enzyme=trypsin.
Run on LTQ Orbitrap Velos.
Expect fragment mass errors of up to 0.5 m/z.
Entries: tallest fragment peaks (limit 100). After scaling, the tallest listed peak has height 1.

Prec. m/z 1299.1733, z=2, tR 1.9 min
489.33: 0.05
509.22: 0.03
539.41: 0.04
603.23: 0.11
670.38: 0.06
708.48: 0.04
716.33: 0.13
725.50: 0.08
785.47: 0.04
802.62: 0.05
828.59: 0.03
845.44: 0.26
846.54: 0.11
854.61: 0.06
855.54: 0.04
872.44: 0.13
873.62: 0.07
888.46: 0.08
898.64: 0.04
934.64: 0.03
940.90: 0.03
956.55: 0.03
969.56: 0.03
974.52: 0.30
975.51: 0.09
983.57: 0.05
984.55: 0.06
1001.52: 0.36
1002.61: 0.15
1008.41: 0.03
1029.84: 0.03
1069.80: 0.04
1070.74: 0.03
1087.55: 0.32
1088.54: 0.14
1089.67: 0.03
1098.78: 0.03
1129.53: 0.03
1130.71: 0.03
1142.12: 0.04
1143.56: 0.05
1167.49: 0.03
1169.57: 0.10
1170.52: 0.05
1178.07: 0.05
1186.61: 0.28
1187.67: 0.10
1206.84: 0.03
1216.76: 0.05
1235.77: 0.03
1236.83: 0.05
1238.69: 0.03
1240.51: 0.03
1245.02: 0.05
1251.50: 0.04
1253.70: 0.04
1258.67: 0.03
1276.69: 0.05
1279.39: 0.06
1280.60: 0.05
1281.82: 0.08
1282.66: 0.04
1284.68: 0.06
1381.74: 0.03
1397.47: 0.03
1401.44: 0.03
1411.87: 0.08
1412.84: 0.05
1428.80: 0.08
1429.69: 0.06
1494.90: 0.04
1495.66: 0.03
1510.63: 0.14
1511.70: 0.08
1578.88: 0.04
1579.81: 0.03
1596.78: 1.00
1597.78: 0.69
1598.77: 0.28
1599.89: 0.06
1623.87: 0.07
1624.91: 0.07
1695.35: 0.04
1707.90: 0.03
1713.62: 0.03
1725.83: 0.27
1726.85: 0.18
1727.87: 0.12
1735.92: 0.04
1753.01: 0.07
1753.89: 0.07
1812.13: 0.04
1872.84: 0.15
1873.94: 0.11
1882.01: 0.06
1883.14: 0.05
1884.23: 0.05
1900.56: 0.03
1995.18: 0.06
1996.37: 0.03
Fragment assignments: 489.33 y4, 603.23 y5, 716.33 y6, 845.44 y7, 974.52 y8, 1087.55 y9, 1186.61 y10, 1428.80 y12, 1596.78 y14, 1725.83 y15, 1872.84 y16, 539.41 b5, 725.50 b7, 872.44 b8, 1001.52 b9, 1169.57 b11, 1623.87 b15, 1753.01 b16, 1882.01 b17, 1995.18 b18, 1578.88 y14-H2O, 1707.90 y15-H2O, 708.48 b7-NH3, 983.57 b9-H2O, 984.55 b9-NH3, 1735.92 b16-NH3, 846.54 y7 13C, 873.62 b8 13C, 975.51 y8 13C, 1002.61 b9 13C, 1088.54 y9 13C, 1170.52 b11 13C, 1187.67 y10 13C, 1429.69 y12 13C, 1597.78 y14 13C, 1624.91 b15 13C, 1726.85 y15 13C, 1753.89 b16 13C, 1873.94 y16 13C, 1883.14 b17 13C, 1996.37 b18 13C
Best hit: AQILLGEFEPAEIVLEELNENAR (99%)
Chemical formula: C115H185N29O39; Calculated mass: 2596.3384 Da; Precursor mass error: -2.5 ppm; Residues whose order the peaks leave open: A1-L5, G6-E7, P10-A11, E12-I13, E20-R23